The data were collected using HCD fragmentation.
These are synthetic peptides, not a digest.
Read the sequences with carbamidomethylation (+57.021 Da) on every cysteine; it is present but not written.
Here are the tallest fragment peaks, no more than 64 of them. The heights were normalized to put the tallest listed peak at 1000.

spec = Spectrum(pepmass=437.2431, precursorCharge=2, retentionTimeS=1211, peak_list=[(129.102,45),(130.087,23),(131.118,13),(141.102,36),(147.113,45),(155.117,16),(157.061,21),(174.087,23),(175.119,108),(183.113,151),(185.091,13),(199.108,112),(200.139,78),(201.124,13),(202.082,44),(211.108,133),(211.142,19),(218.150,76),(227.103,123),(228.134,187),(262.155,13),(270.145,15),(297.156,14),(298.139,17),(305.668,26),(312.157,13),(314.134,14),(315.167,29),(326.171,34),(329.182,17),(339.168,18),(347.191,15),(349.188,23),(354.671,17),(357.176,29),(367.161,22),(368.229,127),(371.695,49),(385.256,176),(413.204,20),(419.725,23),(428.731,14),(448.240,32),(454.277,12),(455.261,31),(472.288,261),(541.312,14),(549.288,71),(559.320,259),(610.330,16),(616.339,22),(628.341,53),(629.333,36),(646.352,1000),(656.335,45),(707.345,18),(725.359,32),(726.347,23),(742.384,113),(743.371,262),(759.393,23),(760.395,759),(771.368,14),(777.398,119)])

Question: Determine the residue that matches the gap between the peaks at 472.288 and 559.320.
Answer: With a residue mass of 87.032, serine (S) matches the gap of 87.032.

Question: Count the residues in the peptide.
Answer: Residues: 8.

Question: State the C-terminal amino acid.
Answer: That is arginine (R).

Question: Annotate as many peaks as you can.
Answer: y1 +R = 175.12 | y3 +PL = 385.26 | y4 +S = 472.29 | y5 +S = 559.32 | y6 +S = 646.35 | y7 +N = 760.40 | b2 +IN = 228.13 | b3 +S = 315.17 | y3-17 = 368.23 | y4-18 = 454.28 | y4-17 = 455.26 | y5-18 = 541.31 | y6-18 = 628.34 | y7-18 = 742.38 | y7-17 = 743.37 | y7-18(2+) = 371.70 | b2-17 = 211.11 | b3-18 = 297.16 | b3-17 = 298.14 | a2 = 200.14 | precursor-17(2+) = 428.73 | internal NS-28 = 174.09 | internal SP = 185.09 | internal NS = 202.08 | internal PL = 211.14

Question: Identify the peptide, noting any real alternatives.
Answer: INSSSPLR (99%)

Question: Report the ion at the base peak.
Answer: Peak at m/z 646.352, assigned y6: the last 6 residues (SSSPLR), charge 1+.